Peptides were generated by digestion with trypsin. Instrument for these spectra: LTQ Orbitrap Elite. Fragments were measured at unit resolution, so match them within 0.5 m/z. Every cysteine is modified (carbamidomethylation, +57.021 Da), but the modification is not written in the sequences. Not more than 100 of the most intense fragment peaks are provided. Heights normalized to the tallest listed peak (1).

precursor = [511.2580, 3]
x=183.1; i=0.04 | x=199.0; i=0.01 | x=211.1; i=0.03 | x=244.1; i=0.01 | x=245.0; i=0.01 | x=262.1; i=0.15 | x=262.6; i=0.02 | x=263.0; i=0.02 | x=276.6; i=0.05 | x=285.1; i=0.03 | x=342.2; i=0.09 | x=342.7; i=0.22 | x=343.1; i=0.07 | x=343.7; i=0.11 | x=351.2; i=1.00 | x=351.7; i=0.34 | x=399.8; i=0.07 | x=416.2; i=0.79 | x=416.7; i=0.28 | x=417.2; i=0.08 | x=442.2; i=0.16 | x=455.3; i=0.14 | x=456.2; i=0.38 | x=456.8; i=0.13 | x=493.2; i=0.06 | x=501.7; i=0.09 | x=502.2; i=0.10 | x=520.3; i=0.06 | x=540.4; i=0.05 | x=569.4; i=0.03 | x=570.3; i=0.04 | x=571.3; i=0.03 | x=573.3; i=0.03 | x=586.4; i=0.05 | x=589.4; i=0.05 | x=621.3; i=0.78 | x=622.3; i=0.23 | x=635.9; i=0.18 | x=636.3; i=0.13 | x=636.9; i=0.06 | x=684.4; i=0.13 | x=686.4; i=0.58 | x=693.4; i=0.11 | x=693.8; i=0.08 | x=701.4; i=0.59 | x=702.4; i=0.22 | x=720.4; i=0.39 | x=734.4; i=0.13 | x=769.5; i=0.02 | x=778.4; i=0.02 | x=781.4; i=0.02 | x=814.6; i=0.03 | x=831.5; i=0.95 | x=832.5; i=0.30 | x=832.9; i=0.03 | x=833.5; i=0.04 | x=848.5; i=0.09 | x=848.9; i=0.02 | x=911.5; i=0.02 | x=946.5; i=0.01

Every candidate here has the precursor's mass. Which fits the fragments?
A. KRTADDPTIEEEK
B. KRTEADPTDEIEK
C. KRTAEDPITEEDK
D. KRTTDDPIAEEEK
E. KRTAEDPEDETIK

KRTAEDPITEEDK (C). Per candidate, the matched b and y ions number 6 for A, 13 for B, 18 for C, 7 for D and 13 for E.

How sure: high, 99%
Labelled peaks: y2 = 262.1; y4 = 520.3; y5 = 621.3; y6 = 734.4; y7 = 831.5; y7^2 = 416.2; y8 = 946.5; b5 = 586.4; b6 = 701.4; b6^2 = 351.2; b7^2 = 399.8; b8 = 911.5; b8^2 = 456.2; b11^2 = 635.9; y4-H2O = 502.2; b5-NH3 = 569.4; b6-H2O^2 = 342.2; b7-NH3 = 781.4; b12-H2O^2 or b6-NH3 = 684.4; b12^2 or y12-H2O^2 = 693.4; y5 isotope = 622.3; y7 isotope = 832.5